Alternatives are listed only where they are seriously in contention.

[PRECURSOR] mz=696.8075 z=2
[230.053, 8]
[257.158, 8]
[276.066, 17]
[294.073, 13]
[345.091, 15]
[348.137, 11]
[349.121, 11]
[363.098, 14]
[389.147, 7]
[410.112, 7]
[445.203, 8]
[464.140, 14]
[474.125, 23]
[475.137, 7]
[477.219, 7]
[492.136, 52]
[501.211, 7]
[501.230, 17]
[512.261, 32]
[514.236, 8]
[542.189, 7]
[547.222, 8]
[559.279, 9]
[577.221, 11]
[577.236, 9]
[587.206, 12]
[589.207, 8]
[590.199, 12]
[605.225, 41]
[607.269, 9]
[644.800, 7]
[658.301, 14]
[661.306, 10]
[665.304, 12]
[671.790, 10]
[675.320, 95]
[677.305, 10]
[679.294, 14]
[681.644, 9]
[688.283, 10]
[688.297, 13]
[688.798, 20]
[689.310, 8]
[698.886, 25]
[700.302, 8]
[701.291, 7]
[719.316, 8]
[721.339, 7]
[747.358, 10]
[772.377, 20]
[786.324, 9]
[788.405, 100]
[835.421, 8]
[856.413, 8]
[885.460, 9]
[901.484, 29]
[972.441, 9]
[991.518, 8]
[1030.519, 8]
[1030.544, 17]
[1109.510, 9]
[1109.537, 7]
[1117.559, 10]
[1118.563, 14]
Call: C[Carbamidomethyl]DSEILYNNHK
How sure: 99%
Modified residues: carbamidomethylation on C1
Elemental formula: C58H89N17O21S
Theoretical neutral mass: 1391.6140 Da
Precursor error: -9.7 ppm
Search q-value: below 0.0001
Source protein: Receptor-type tyrosine-protein phosphatase C (PTPRC, P08575)
Taxon: Homo sapiens
Neutral mass: 1391.600 Da
Order taken from the database: C1-D2, N8-K11
Interpreted peaks: 276.066 is b2, 345.091 is b3-H2O, 363.098 is b3, 474.125 is b4-H2O, 492.136 is b4, 512.261 is y4, 559.279 is y9++, 587.206 is b5-H2O, 605.225 is b5, 658.301 is y5-NH3, 675.320 is y5, 688.297 is p-NH3++, 688.798 is p-NH3++ M+1, 700.302 is b6-H2O, 788.405 is y6, 901.484 is y7, 1030.544 is y8, 1117.559 is y9

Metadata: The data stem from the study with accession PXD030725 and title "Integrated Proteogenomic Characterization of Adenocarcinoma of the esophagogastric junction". The sample comes from Homo sapiens. Conditions of this sample: material: esophagogastric junction tissue. The proteins underwent trypsin digestion. The data come from autoflex.